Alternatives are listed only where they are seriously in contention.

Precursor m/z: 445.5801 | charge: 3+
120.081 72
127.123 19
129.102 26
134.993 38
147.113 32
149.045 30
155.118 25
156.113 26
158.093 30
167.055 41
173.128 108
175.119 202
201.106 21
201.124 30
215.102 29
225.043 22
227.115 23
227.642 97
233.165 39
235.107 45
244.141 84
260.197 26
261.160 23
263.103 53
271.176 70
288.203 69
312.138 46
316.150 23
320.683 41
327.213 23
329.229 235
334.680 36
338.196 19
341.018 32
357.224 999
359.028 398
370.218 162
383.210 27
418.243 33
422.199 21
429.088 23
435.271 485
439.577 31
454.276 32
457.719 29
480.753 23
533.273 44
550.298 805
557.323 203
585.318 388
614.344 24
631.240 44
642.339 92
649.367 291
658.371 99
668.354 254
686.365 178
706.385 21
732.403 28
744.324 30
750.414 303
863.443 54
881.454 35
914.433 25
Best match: RSIPMTVDFIR
Certainty: 99%
Mods: none
Molecular formula: C59H99N17O16S
Matched intensity: 80%
Species: Homo sapiens
Measured neutral mass: 1333.718 Da
Residues whose order the peaks leave open: R1-S2
Fragment annotation: 120.08 [imm F], 158.09 [y1-NH3], 173.13 [int(SI-CO)], 175.12 [y1], 201.12 [int(SI)], 215.10 [int(VD)], 227.12 [b2-NH3], 227.64 [b4^2], 233.17 [int(FI-CO)], 235.11 [int(DF-CO)], 244.14 [b2], 261.16 [int(FI)], 263.10 [int(DF)], 271.18 [y2-NH3], 288.20 [y2], 316.15 [int(TVD)], 329.23 [a3], 334.68 [b6-H2O^2], 357.22 [b3], 418.24 [y3-NH3], 435.27 [y3], 439.58 [prec-H2O^3], 454.28 [b4], 480.75 [y8-H2O^2], 533.27 [y4-NH3], 550.30 [y4], 557.32 [a5], 585.32 [b5], 649.37 [y5], 658.37 [a6], 668.35 [b6-H2O], 686.37 [b6], 732.40 [y6-H2O], 750.41 [y6], 863.44 [y7-H2O], 881.45 [y7]

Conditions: Biological source: Homo sapiens. Frag. method: HCD.